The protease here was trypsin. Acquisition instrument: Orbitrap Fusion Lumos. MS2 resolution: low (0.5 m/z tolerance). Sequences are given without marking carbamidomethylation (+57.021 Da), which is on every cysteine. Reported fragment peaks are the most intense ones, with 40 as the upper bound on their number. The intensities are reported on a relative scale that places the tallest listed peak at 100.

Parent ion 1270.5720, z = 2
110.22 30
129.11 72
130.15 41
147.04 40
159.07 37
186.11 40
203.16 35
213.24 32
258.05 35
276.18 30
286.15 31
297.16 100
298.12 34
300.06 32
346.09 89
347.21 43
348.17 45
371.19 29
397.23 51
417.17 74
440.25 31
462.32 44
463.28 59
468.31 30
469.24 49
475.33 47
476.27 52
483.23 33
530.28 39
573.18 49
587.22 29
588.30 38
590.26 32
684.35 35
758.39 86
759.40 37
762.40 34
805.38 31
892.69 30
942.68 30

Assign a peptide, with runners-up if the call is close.
MVDALQFHEEHGEVCPAQWEK, 0.99

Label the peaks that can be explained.
y1+ +K (147.04); y2+ +E (276.18); y3+ +W (462.32); y4+ +Q (590.26); y6+ +PA (758.39); b3+ +MVD (346.09); b4+ +A (417.17); b5+ +L (530.28); b7+ +QF (805.38); y1-H2O+ (129.11); a2+ (203.16); Imm-H (110.22); Imm-W (159.07); y6+ M+1 (759.40)

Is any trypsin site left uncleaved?
It has none.

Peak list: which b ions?
b3, b4, b5 and b7.